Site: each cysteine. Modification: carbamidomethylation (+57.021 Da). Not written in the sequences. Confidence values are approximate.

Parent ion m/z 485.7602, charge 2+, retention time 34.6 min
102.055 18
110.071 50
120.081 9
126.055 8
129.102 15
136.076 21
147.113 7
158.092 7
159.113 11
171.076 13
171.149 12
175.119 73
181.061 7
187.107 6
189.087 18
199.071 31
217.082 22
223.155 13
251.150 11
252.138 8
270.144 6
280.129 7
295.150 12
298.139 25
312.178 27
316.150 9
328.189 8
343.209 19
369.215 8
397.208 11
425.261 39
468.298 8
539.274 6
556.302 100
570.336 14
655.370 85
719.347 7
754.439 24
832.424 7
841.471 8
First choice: ESVVMIHR (0.99)
Formula: C41H71N13O12S | Monoisotopic mass: 969.5066 Da | Share of listed intensity explained: 79% | Protein match: Ferredoxin--NADP reductase 2 (Rmet_2452, Q1LKJ7) | Species: Cupriavidus metallidurans | Neutral mass: 969.506 Da | Specificity: one end was not made by the enzyme | Order not shown by the fragments: none
Assigned peaks: 102.055 a1; 110.071 H immonium; 158.092 y1-NH3; 159.113 internal SV-CO; 175.119 y1; 187.107 internal SV; 189.087 a2; 199.071 b2-H2O; 217.082 b2; 223.155 internal IH-CO; 251.150 internal IH; 270.144 y4-NH3 2+; 295.150 y2-NH3; 298.139 b3-H2O; 312.178 y2; 316.150 b3; 328.189 y5 2+; 397.208 b4-H2O; 425.261 y3; 539.274 y4-NH3; 556.302 y4; 655.370 y5; 754.439 y6; 841.471 y7

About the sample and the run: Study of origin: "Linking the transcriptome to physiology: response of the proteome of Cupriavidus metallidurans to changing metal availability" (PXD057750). This one is from Cupriavidus metallidurans CH34. The sample: medium: Tris-buffered mineral salt medium with sodium gluconate. Digestion was done with trypsin. Fragment spectra were generated by HCD and measured on Orbitrap Exploris 480.